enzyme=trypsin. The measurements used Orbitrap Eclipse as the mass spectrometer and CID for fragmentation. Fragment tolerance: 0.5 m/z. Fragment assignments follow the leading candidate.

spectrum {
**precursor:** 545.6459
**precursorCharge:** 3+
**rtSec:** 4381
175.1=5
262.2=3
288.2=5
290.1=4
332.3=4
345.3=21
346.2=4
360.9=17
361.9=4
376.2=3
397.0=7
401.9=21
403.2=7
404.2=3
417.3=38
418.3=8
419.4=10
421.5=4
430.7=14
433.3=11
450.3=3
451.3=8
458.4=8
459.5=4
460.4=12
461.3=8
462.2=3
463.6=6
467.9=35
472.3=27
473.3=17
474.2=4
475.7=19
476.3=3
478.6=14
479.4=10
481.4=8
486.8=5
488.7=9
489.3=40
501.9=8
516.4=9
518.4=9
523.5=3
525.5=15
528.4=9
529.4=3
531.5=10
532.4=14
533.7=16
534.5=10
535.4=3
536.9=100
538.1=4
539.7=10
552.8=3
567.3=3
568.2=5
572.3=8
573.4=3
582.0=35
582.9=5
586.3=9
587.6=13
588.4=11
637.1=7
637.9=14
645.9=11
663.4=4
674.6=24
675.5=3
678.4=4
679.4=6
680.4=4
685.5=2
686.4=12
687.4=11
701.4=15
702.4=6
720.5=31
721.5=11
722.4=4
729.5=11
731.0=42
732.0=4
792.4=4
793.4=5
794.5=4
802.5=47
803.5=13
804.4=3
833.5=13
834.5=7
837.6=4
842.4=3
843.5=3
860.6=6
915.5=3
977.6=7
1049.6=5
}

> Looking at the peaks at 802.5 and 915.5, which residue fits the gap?
A difference of 113.0 is observed; it matches leucine or isoleucine (L/I), residue mass 113.1.

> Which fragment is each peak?
ion	m/z
y(1) +R	175.1
y(2) +L	288.2
y(3) +G	345.3
y(5) +LQ	586.3
y(6) +D	701.4
y(7) +T	802.5
y(7)^2	401.9
y(8) +I	915.5
y(8)^2	458.4
y(9)^2 +G	486.8
b(2) +(+304.21)-LN	532.4
b(3) +M	663.4
b(4) +G	720.5
b(5) +I	833.5
b(5)^2	417.3
b(6)^2 +T	467.9
b(7) +D	1049.6
b(7)^2	525.5
b(8)^2 +L	582.0
b(9)^2 +Q	645.9
b(10)^2 +G	674.6
b(11)^2 +L	731.0
b(7)-18^2	516.4
p-18^3	539.7
b(4) isotope	721.5
y(7) isotope	803.5
b(5) isotope	834.5

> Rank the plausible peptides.
(+304.21)-LNMGITDLQGLR
ID confidence: very high

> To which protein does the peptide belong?
Complement C4-A (C4A, P0C0L4), residues 326 to 337; the same sequence is also encoded elsewhere (other genes: 1).

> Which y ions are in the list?
y1, y2, y3, y5, y6, y7, y8 and y9.

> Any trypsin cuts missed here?
None present.